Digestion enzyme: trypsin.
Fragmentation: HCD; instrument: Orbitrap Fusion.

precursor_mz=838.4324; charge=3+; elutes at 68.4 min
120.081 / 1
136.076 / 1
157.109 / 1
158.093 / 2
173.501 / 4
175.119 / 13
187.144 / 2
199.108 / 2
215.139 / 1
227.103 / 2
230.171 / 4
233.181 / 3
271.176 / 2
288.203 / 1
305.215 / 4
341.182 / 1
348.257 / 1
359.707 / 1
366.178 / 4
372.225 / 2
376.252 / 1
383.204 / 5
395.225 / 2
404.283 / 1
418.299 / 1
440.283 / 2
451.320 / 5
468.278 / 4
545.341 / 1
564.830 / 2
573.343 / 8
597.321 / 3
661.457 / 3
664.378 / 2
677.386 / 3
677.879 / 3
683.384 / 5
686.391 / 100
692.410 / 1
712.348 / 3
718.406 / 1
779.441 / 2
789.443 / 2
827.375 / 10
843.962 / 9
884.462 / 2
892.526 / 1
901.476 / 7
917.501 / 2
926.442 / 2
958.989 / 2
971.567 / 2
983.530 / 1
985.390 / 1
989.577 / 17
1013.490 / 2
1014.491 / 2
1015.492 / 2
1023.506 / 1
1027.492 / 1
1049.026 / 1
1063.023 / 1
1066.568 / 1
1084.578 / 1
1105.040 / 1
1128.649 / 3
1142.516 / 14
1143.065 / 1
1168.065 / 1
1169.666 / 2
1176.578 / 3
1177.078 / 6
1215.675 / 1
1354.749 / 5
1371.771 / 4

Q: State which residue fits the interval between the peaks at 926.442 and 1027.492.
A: The step is 101.050; threonine (T) has residue mass 101.048 and matches it.

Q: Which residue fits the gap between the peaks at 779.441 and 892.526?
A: Measured gap 113.085 versus residue mass 113.084: a match to leucine or isoleucine (L/I).

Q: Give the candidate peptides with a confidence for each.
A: (tmtpro)-YEDDVTDPERPLSFGVTLR [0.99]

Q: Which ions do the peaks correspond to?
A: 175.119 -> y1; 288.203 -> y2; 545.341 -> y5; 692.410 -> y6; 779.441 -> y7; 892.526 -> y8; 989.577 -> y9; 573.343 -> y10++; 1371.771 -> y12; 686.391 -> y12++; 843.962 -> y15++; 901.476 -> y16++; 958.989 -> y17++; 1023.506 -> y18++; 468.278 -> b1; 597.321 -> b2; 712.348 -> b3; 827.375 -> b4; 926.442 -> b5; 1027.492 -> b6; 1142.516 -> b7; 1013.490 -> b15++; 1063.023 -> b16++; 157.109 -> y1-H2O; 158.093 -> y1-NH3; 271.176 -> y2-NH3; 372.225 -> y3-NH3; 971.567 -> y9-H2O; 1128.649 -> y10-NH3; 564.830 -> y10-NH3++; 1354.749 -> y12-NH3; 677.386 -> y12-H2O++; 677.879 -> y12-NH3++; 1105.040 -> b17-NH3++; 440.283 -> a1; 187.144 -> internal-TL-CO; 199.108 -> internal-PE-CO; 215.139 -> internal-TL; 227.103 -> internal-PE; 383.204 -> internal-PER; 120.081 -> immonium F; 136.076 -> immonium Y; 305.215 -> tag ion

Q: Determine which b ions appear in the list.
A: b1, b2, b3, b4, b5, b6, b7, b15 and b16.

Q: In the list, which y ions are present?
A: y1, y2, y5, y6, y7, y8, y9, y10, y12, y15, y16, y17 and y18.

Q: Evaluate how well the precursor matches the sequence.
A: A theoretical m/z of 838.4330 puts the error at -0.7 ppm.

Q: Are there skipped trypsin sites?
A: None.